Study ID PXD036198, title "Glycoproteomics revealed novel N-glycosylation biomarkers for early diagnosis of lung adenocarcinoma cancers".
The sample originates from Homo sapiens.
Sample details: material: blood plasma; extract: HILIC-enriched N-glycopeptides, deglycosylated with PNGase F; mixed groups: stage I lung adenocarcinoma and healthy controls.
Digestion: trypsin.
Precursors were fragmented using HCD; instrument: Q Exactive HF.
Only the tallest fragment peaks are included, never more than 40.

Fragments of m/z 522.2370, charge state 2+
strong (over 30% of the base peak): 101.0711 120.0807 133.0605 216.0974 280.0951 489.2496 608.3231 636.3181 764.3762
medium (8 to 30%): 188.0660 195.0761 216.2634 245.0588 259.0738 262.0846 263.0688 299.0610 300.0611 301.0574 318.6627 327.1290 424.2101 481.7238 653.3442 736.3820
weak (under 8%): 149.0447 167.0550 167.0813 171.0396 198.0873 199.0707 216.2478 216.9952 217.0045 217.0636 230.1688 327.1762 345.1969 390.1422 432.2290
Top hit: (tmt)-DSGFQM(ox)N
Probability: 0.99
Error: +0.2 ppm; Bonds covered: 6 of 6; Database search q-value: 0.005; Neutral mass: 1042.459 Da; Cleavage: one end was not made by the enzyme
Peak annotations:
Q immonium	101.0711
F immonium	120.0807
y1	133.0605
y2-64	216.0974
cleaved tag	230.1688
y2-18	262.0846
y2-17	263.0688
y2	280.0951
b1	345.1969
y3-18	390.1422
b2	432.2290
b3	489.2496
a4	608.3231
b4	636.3181
a5	736.3820
b5	764.3762